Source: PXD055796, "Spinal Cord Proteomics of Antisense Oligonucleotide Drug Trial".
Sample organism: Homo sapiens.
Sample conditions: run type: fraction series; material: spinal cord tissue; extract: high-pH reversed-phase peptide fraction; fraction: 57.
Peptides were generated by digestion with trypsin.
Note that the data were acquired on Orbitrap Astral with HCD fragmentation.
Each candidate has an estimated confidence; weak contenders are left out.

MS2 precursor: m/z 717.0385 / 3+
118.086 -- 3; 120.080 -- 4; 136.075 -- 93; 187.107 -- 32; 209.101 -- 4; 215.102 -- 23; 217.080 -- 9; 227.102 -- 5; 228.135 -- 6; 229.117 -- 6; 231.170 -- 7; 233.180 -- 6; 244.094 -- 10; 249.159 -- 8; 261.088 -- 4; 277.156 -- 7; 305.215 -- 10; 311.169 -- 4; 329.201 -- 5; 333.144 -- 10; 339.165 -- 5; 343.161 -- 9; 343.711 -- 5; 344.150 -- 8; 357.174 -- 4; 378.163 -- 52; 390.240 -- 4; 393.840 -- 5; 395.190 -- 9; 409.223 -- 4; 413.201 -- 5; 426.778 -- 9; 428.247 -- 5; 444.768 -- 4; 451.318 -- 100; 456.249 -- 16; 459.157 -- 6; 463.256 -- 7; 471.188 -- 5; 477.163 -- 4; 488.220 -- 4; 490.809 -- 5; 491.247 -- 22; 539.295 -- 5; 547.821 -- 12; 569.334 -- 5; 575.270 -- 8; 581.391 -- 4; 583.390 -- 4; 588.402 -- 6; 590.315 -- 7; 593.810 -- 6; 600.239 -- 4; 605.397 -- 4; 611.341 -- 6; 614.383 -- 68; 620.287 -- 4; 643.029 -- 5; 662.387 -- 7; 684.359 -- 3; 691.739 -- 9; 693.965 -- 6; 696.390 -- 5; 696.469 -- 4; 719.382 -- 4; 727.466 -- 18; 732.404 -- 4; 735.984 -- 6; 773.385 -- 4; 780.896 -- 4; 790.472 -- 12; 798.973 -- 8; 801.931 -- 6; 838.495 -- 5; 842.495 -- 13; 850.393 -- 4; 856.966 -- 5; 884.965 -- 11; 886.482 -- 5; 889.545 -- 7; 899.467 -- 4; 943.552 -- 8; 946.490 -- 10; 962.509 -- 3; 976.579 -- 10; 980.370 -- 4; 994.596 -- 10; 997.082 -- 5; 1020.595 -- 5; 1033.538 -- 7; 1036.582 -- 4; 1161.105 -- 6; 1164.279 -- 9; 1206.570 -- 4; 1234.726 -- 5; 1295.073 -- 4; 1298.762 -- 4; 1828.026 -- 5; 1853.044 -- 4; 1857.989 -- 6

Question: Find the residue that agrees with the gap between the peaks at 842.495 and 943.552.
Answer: A difference of 101.057 is observed; it matches threonine (T), residue mass 101.048.

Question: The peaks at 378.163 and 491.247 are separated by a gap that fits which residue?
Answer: Gap 113.084: leucine or isoleucine (L/I), residue mass 113.084.

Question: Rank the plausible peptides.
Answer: DVYIVQDLMETDLYK[TMTpro] 99%

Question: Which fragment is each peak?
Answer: 136.08 = imm(Y); 187.11 = a2; 215.10 = b2; 217.08 = TD internal; 228.14 = VQ internal; 229.12 = DL internal; 244.09 = QD internal; 249.16 = YI-CO internal; 261.09 = ME internal; 277.16 = YI internal; 305.22 = whole tag; 343.16 = VQD internal; 357.17 = QDL internal; 378.16 = b3; 451.32 = y1; 463.26 = a4; 477.16 = METD internal; 488.22 = QDLM internal; 491.25 = b4; 590.32 = b5; 593.81 = y7-NH3²⁺; 614.38 = y2; 727.47 = y3; 842.50 = y4; 886.48 = y12²⁺; 943.55 = y5; 946.49 = b8; 1206.57 = b10

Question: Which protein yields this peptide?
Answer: Mitogen-activated protein kinase 1 (MAPK1, P28482), residues 100 to 114; number of other genes with the same peptide: 1.

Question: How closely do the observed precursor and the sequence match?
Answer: Referenced to the computed m/z of 717.0401, the error is -2.3 ppm.